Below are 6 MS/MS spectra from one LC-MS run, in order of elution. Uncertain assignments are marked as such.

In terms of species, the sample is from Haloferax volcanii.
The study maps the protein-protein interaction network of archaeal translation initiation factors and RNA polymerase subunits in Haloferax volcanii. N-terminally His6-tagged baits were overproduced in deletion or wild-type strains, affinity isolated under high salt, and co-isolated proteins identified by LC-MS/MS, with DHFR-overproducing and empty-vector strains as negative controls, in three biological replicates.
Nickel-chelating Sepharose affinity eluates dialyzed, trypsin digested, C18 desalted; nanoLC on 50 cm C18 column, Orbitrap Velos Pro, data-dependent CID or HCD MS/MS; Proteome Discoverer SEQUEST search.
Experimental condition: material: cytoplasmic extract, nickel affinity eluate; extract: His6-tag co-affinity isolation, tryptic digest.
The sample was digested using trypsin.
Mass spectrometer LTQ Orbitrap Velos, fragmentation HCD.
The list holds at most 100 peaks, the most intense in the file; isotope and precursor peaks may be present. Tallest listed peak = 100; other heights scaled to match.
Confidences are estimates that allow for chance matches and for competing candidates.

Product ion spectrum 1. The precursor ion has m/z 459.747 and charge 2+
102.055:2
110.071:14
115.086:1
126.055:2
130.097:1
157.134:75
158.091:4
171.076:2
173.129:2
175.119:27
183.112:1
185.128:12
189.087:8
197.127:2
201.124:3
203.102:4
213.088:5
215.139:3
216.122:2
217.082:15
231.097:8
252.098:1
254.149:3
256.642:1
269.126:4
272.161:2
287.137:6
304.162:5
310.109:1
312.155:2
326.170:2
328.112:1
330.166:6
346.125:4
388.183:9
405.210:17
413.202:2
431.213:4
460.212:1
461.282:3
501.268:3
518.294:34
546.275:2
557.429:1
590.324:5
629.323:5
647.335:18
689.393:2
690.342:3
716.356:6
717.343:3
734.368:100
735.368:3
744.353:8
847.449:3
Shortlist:
* ALETTVER	60%
Assignments:
175.12,y(1)
304.16,y(2)
734.37,y(6)
847.45,y(7)
185.13,b(2)
158.09,y(1)-NH3
287.14,y(2)-NH3
716.36,y(6)-H2O
717.34,y(6)-NH3
157.13,a(2)
173.13,int(TV-CO)
183.11,int(TV-H2O)
201.12,int(TV)
203.10,int(TT)
213.09,int(ET-H2O)
231.10,int(ET)
312.16,int(TVE-H2O)
330.17,int(TVE)
431.21,int(ETTV)
102.06,Imm-E
735.37,y(6) isotope

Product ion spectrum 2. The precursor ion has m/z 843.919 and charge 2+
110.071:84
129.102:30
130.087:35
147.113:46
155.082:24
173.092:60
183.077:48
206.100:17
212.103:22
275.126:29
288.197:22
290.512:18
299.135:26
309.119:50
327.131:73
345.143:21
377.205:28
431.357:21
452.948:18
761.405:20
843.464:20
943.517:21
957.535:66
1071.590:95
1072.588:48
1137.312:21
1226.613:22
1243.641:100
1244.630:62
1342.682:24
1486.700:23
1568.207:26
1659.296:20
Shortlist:
* EAGSVGDNPVRLDTEK	90%
Mods: none
Calculated mass: 1685.8220 Da
Assignments:
147.11,y(1)
377.21,y(3)
761.41,y(6)
957.54,y(8)
1071.59,y(9)
1243.64,y(11)
1342.68,y(12)
345.14,b(4)
129.10,y(1)-H2O
130.09,y(1)-NH3
1226.61,y(11)-NH3
183.08,b(2)-H2O
327.13,b(4)-H2O
173.09,a(2)
212.10,int(NP)
1072.59,y(9) isotope

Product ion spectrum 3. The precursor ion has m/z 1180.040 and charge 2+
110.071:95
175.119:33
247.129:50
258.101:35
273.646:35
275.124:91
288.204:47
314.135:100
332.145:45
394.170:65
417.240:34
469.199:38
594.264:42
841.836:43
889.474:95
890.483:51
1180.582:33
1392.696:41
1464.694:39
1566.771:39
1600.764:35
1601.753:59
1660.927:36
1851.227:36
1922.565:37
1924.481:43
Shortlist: no confident match

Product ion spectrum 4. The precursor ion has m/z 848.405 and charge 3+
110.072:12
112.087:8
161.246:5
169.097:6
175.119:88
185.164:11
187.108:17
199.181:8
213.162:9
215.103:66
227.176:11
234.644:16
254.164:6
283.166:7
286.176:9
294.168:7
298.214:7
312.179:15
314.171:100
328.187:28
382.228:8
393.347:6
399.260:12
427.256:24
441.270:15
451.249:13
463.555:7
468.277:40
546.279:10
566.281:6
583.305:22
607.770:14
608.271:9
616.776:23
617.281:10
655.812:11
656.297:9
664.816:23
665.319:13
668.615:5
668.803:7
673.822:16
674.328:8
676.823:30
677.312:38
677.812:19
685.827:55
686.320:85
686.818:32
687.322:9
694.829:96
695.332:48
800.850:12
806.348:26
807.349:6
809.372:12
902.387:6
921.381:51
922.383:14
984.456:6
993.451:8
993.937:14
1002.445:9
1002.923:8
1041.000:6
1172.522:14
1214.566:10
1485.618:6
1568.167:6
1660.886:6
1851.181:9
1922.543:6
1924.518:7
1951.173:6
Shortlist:
* VDVLLAEADGGDPRGEGHGDDHRR	90%
Mods: none
Calculated mass: 2542.1909 Da
Organism: Haloferax volcanii
Assignments:
175.12,y(1)
468.28,y(3)
234.64,y(3)^2+
583.31,y(4)
694.83,y(12)^2+
809.37,y(15)^2+
902.39,y(17)^2+
1002.45,y(19)^2+
215.10,b(2)
314.17,b(3)
427.26,b(4)
451.25,y(3)-NH3
566.28,y(4)-NH3
685.83,y(12)-H2O^2+
686.32,y(12)-NH3^2+
800.85,y(15)-NH3^2+
187.11,a(2)
286.18,a(3)
399.26,a(4)
185.16,int(VL-CO)
199.18,int(LL-CO)
213.16,int(VL)
227.18,int(LL)
254.16,int(PR)
294.17,int(HR)
298.21,int(LLA)
328.19,int(DVL)
441.27,int(DVLL)
110.07,Imm-H
112.09,Imm-R-NH3
686.82,y(12)-NH3^2+ isotope
687.32,y(12)-NH3^2+ 2nd isotope
695.33,y(12)^2+ isotope

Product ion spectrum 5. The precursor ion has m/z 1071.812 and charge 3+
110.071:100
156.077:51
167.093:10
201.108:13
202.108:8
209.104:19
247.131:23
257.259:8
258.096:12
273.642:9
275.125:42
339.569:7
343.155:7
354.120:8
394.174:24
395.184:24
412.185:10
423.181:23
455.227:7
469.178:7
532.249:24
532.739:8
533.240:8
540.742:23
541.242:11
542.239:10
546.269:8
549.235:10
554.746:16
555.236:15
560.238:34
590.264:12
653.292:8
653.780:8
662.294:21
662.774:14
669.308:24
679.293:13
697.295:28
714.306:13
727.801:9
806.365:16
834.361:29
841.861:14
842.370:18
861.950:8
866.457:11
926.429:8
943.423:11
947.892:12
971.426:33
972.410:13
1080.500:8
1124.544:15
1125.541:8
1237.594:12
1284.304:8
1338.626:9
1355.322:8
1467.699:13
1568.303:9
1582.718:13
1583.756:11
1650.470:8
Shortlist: unknown

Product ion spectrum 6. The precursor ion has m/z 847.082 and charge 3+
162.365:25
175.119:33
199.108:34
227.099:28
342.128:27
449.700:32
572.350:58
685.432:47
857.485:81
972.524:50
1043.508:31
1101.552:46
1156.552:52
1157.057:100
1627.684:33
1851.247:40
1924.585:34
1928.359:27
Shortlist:
* AGVPEDEAREALEAEDGDLAAAIAR	90%
Mods: none
Calculated mass: 2538.2198 Da
Organism: Haloferax volcanii
Assignments:
175.12,y(1)
572.35,y(6)
685.43,y(7)
857.49,y(9)
972.52,y(10)
1101.55,y(11)
1043.51,y(20)^2+
1156.55,y(22)^2+
342.13,int(PED)
1157.06,y(22)^2+ isotope